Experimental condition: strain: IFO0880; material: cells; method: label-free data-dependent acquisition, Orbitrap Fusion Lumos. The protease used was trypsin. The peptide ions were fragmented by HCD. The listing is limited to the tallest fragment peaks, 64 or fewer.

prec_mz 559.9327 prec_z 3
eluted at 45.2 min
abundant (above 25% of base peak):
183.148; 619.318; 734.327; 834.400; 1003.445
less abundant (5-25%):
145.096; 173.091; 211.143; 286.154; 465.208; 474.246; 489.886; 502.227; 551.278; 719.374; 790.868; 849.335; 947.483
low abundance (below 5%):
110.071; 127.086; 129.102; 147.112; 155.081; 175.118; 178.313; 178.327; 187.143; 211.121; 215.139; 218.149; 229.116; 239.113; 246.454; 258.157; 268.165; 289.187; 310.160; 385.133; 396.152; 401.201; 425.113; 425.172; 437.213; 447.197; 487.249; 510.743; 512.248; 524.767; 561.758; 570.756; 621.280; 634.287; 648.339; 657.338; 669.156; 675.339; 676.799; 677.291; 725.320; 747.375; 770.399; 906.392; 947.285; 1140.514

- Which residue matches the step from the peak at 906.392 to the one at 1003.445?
  A gap of 97.053 fits proline (P), residue mass 97.053.

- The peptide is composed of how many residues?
  It has 15 residues.

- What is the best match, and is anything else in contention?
  PLPETHPDGDPFAER
ID confidence: 99%

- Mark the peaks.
  175.118: y1 | 619.318: y5 | 310.160: y5^2 | 906.392: y8 | 1003.445: y9 | 502.227: y9^2 | 1140.514: y10 | 570.756: y10^2 | 621.280: y11^2 | 734.327: y13^2 | 489.886: y13^3 | 790.868: y14^2 | 211.143: b2 | 675.339: b6 | 286.154: y2-18 | 676.799: y12-18^2 | 677.291: y12-17^2 | 725.320: y13-18^2 | 657.338: b6-18 | 183.148: a2 | 239.113: internal TH | 385.133: internal PDGD | 465.208: internal PETH | 110.071: immonium H